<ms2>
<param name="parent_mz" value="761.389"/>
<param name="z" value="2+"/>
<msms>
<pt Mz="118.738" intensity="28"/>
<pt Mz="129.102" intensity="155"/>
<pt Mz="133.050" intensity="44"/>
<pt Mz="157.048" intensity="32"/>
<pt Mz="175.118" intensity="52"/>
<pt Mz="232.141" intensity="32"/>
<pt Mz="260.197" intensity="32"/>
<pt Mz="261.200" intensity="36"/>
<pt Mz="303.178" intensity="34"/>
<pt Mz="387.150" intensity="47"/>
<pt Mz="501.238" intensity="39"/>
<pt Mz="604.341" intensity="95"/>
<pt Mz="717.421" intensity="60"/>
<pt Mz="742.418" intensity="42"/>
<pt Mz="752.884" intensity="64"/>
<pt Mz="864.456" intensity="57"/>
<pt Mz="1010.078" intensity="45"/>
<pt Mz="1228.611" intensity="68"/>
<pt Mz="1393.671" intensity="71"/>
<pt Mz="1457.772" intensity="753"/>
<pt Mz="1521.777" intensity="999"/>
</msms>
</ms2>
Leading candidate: KTNENAM(ox)ISTLAGR
Posterior probability: 99%
Other possibilities: -
PTMs: oxidation on M7
Formula: C61H108N20O23S
Theoretical neutral mass: 1520.7617 Da
Share of listed intensity explained: 17%
Bond coverage: 7 of 13
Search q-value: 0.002
Termini: one end was not made by the enzyme
Labelled peaks:
y1: 175.118
y2: 232.141
y3: 303.178
y6: 604.341
y7: 717.421
y8: 864.456
y13: 1393.671
prec-NH3^2: 752.884

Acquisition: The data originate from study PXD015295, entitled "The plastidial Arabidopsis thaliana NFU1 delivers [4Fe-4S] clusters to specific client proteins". Origin (species): Arabidopsis thaliana. Sample details: material: seedlings; time: 14 days; extract: anti-GFP co-immunoprecipitate. The peptides come from proteins digested with trypsin. Data were collected on Q Exactive. Multiply charged fragments may be listed at their singly charged m/z, since the data were charge-deconvoluted.